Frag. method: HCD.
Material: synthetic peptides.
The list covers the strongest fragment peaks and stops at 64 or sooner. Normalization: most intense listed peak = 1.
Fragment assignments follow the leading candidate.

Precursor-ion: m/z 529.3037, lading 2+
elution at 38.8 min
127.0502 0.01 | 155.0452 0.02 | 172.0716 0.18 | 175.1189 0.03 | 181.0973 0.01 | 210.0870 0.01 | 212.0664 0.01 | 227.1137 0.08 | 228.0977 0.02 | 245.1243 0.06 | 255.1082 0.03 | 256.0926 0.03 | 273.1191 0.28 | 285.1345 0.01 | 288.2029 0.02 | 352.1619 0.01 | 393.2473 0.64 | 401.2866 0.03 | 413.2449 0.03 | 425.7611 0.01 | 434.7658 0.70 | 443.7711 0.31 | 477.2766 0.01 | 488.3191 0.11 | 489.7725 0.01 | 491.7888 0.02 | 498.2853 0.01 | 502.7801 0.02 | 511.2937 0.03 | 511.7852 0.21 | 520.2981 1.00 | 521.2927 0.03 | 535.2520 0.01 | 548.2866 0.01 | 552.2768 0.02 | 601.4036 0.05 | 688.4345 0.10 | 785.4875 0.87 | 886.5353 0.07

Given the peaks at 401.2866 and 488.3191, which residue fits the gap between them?
The gap amounts to 87.0325; the matching residue is serine (S) at residue mass 87.0320.

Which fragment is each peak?
y1 +R at 175.1189, y2 +L at 288.2029, y3 +L at 401.2866, y4 +S at 488.3191, y5 +L at 601.4036, y6 +S at 688.4345, y7 +P at 785.4875, y7++ at 393.2473, y8 +T at 886.5353, y8++ at 443.7711, b2 +GN at 172.0716, b3 +T at 273.1191, y8-H2O++ at 434.7658, y9-H2O++ at 491.7888, b2-NH3 at 155.0452, b3-H2O at 255.1082, b3-NH3 at 256.0926, b4-H2O at 352.1619, b6-H2O at 552.2768, a3 at 245.1243, precursor-H2O++ at 520.2981

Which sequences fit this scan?
1. GNTPSLSLLR: 99%

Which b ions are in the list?
b2 and b3.